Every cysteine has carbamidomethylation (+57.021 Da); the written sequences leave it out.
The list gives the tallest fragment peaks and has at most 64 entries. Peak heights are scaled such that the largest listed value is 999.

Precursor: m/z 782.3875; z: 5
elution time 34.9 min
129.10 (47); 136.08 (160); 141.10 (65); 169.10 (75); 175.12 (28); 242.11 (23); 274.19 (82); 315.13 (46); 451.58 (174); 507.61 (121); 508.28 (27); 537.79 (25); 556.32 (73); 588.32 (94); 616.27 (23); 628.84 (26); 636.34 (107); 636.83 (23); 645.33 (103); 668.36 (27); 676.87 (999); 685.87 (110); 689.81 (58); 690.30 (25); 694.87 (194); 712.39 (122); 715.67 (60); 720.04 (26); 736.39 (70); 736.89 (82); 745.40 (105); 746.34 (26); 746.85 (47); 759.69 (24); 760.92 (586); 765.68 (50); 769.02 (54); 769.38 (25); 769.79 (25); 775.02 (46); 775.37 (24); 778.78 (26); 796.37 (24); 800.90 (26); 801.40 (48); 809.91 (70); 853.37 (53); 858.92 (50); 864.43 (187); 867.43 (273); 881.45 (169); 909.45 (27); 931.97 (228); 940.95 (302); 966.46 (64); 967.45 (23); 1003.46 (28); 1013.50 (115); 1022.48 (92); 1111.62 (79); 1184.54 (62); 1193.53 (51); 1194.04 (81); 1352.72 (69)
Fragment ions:
- 175.12: y1 +R
- 274.19: y2 +V
- 588.32: y5 +GQE
- 1111.62: y10
- 556.32: y10^2
- 1352.72: y13 +PGS
- 676.87: y13^2
- 451.58: y13^3
- 712.39: y14^2 +A
- 760.92: y15^2 +P
- 507.61: y15^3
- 864.43: b8
- 537.79: b10^2 +PL
- 645.33: b12^2 +NT
- 694.87: b13^2 +V
- 745.40: b14^2 +T
- 809.91: b15^2 +E
- 867.43: b16^2 +D
- 668.36: y13-17^2
- 881.45: y18-18^2
- 931.97: y19-18^2
- 1013.50: y20-18^2
- 636.34: b12-18^2
- 636.83: b12-17^2
- 685.87: b13-18^2
- 736.39: b14-18^2
- 736.89: b14-17^2
- 800.90: b15-18^2
- 801.40: b15-17^2
- 858.92: b16-17^2
- 778.78: p-18^5
- 141.10: int. PA-28
- 169.10: int. PA
- 242.11: int. GSP
- 315.13: int. GQE
- 136.08: imm(Y)
Proposed sequence: SRPEAVSHPLNTVTEDMYTN[Deamidated]GSPAPGSPAQVKGQEVR
How sure: good
Modified residues: deamidation on N20
Share of listed intensity explained: 77%
Bond coverage: 14 of 36
Protein's organism: Homo sapiens
Observed mass: 3906.901 Da
Residues the ladder does not order: S1-H8, P9-L10, N11-T12, M17-S22, P25-S27, P28-K32, G33-E35

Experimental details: Species: Homo sapiens. The enzyme used for digestion was trypsin. Frag. method: HCD.